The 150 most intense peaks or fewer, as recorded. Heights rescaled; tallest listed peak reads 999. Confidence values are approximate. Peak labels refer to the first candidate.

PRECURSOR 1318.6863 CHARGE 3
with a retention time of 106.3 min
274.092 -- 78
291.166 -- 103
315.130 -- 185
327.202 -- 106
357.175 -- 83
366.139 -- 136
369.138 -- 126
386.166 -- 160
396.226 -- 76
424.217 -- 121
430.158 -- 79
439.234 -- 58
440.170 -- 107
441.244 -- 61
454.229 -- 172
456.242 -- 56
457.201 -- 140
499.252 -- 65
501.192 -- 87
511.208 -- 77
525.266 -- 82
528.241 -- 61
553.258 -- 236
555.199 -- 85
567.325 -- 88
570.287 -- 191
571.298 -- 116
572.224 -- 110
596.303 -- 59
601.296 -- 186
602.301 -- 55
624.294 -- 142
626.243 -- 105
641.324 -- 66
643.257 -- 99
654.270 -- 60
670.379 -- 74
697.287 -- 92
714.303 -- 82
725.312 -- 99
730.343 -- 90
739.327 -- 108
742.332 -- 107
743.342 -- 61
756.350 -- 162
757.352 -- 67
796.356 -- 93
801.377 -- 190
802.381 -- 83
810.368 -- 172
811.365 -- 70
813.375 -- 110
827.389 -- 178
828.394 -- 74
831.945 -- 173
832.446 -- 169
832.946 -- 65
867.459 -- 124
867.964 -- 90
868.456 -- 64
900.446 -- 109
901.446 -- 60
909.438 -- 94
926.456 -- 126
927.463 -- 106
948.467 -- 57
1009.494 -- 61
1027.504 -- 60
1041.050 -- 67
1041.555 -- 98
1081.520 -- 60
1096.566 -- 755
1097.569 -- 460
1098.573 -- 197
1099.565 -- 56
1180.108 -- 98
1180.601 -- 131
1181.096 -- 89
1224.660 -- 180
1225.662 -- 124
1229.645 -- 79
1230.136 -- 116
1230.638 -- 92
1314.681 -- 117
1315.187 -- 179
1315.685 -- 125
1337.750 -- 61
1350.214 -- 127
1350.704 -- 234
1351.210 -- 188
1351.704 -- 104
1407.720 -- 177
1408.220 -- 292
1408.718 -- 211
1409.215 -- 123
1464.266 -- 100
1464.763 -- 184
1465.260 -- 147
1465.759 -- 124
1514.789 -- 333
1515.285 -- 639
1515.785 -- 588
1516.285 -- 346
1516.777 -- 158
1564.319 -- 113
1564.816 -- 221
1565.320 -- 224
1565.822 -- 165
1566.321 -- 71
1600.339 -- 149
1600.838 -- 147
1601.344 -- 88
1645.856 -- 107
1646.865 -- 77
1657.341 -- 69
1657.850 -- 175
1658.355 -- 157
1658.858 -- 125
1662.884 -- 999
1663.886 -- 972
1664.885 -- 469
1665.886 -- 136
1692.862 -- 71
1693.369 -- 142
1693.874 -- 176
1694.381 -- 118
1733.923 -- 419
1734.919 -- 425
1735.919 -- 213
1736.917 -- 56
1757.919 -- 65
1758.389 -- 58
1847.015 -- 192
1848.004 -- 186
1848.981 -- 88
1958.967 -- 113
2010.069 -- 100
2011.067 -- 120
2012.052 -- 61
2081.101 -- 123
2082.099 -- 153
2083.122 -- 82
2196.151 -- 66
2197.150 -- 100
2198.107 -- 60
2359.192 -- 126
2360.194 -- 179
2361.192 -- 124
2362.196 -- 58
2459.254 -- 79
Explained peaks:
291.166 → y3 +GSK
454.229 → y4 +Y
601.296 → y5 +F
730.343 → y6 +E
801.377 → y7 +A
900.446 → y8 +V
1096.566 → y10 +PV
1224.660 → y11 +K
1337.750 → y12 +L
1662.884 → y15 +PNN
831.945 → y15(2+)
1733.923 → y16 +A
867.459 → y16(2+)
1847.015 → y17 +L
2010.069 → y18 +Y
2081.101 → y19 +A
1041.050 → y19(2+)
2359.192 → y21 +YD
1180.108 → y21(2+)
1229.645 → y22(2+) +V
1314.681 → y24(2+) +GL
1350.214 → y25(2+) +A
1407.720 → y26(2+) +D
1464.266 → y27(2+) +L
1514.789 → y28(2+) +T
1564.319 → y29(2+) +V
1657.341 → y31(2+) +DA
1692.862 → y32(2+) +A
327.202 → b4
441.244 → b5 +N
570.287 → b6 +E
641.324 → b7 +A
756.350 → b8 +D
827.389 → b9 +A
926.456 → b10 +V
1027.504 → b11 +T
1645.856 → y15-NH3
424.217 → b5-NH3
553.258 → b6-NH3
624.294 → b7-NH3
739.327 → b8-NH3
810.368 → b9-NH3
909.438 → b10-NH3
1009.494 → b11-H2O
315.130 → internal ANE
357.175 → internal ADAV
386.166 → internal AANE
396.226 → internal LAPN
430.158 → internal NEAD
567.325 → internal PNNLK
602.301 → y5 iso1
757.352 → b8 iso1
802.381 → y7 iso1
811.365 → b9-NH3 iso1
828.394 → b9 iso1
832.446 → y15(2+) iso1
832.946 → y15(2+) iso2
867.964 → y16(2+) iso1
901.446 → y8 iso1
927.463 → b10 iso1
1041.555 → y19(2+) iso1
1097.569 → y10 iso1
1098.573 → y10 iso2
1180.601 → y21(2+) iso1
1181.096 → y21(2+) iso2
1225.662 → y11 iso1
1230.136 → y22(2+) iso1
1230.638 → y22(2+) iso2
1315.187 → y24(2+) iso1
1315.685 → y24(2+) iso2
1408.220 → y26(2+) iso1
1408.718 → y26(2+) iso2
1409.215 → y26(2+) iso3
1464.763 → y27(2+) iso1
1465.260 → y27(2+) iso2
1465.759 → y27(2+) iso3
1515.285 → y28(2+) iso1
1515.785 → y28(2+) iso2
1516.285 → y28(2+) iso3
1564.816 → y29(2+) iso1
1565.320 → y29(2+) iso2
1565.822 → y29(2+) iso3
1646.865 → y15-NH3 iso1
1657.850 → y31(2+) iso1
1658.355 → y31(2+) iso2
1658.858 → y31(2+) iso3
1663.886 → y15 iso1
1664.885 → y15 iso2
1665.886 → y15 iso3
1693.369 → y32(2+) iso1
1693.874 → y32(2+) iso2
1694.381 → y32(2+) iso3
1734.919 → y16 iso1
1735.919 → y16 iso2
1736.917 → y16 iso3
1848.004 → y17 iso1
2011.067 → y18 iso1
2082.099 → y19 iso1
2360.194 → y21 iso1
2361.192 → y21 iso2
2362.196 → y21 iso3
Matches:
#1 AIAANEADAVTLDAGLVYDAYLAPNNLKPVVAEFYGSK (confidence 99%)
Mods: none
Formula: C180H277N43O57
Calculated monoisotopic mass: 3953.0098 Da
Protein's organism: Homo sapiens
Neutral mass: 3953.037 Da
Order not shown by the fragments: A1-A4, G15-L16, Y18-D19, P24-N26, P29-V30, G36-K38

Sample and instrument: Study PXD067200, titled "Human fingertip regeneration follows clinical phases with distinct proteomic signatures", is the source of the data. Taxonomy: Homo sapiens. Sample conditions: material: wound fluid; clinical group: fingertip amputation wound; treatment: silicone finger cap. Enzymatic digestion was performed using trypsin. Instrument = Q Exactive HF.